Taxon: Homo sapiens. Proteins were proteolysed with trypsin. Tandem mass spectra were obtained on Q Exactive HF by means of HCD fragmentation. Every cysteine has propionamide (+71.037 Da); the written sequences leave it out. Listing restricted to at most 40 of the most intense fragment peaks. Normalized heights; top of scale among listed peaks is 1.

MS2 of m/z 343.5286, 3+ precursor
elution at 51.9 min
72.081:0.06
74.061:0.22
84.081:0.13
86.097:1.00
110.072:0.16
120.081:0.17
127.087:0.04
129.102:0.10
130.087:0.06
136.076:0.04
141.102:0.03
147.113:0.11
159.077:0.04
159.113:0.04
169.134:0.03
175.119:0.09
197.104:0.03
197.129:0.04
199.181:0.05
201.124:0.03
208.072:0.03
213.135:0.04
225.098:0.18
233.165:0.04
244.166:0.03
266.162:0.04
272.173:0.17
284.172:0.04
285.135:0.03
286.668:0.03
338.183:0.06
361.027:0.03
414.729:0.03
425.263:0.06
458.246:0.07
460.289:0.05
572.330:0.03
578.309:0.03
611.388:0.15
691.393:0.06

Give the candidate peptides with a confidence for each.
ISHLFFHK
Reliability: very strong

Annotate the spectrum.
74.061 → y1²⁺
84.081 → immonium K-NH3
86.097 → immonium L/I
110.072 → immonium H
120.081 → immonium F
129.102 → y1-H2O
130.087 → y1-NH3
147.113 → y1
197.104 → internal SH-CO
201.124 → b2
225.098 → internal SH
266.162 → y2-H2O
284.172 → y2
285.135 → internal FH
338.183 → b3
414.729 → y6²⁺
458.246 → y7²⁺
578.309 → y4
691.393 → y5

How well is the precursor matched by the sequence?
The calculated m/z comes out at 343.5274, for an error of +3.5 ppm.

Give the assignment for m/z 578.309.
The signal at m/z 578.309 is annotated y4: the last 4 residues (FFHK), charge 1+.